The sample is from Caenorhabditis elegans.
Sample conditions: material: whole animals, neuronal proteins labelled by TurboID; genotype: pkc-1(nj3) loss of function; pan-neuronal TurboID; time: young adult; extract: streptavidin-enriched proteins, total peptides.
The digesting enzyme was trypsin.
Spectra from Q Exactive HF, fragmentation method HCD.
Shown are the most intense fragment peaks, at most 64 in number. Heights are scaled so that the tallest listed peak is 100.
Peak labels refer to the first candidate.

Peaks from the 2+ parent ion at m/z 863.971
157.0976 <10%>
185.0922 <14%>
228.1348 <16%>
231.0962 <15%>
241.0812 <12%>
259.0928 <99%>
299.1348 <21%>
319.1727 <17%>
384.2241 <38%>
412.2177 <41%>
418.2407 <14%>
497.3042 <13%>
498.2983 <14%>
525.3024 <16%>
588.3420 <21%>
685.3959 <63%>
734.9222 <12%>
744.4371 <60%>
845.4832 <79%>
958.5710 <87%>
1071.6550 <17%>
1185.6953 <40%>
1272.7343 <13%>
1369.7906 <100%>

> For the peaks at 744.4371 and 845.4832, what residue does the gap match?
The gap is 101.0461, which matches threonine (T), residue mass 101.0477.

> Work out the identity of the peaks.
y3 319.17
y4 418.24
y6 588.34
y8 744.44
y9 845.48
y10 958.57
y11 1071.66
y13 1185.70
y14 1272.73
y15 1369.79
y15++ 685.40
y16++ 734.92
b2 259.09
b2-H2O 241.08
a2 231.10
int GV 157.10
int PS 185.09
int GGI 228.13
int PSGG 299.13
int PSGGI 412.22
int PSGGIL 525.30

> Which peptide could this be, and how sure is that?
EEVPSGGILTGVGIVSGR
Confidence: 0.99
Also possible: -

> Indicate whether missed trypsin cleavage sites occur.
None were missed.

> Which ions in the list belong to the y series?
y3, y4, y6, y8, y9, y10, y11, y13, y14, y15 and y16.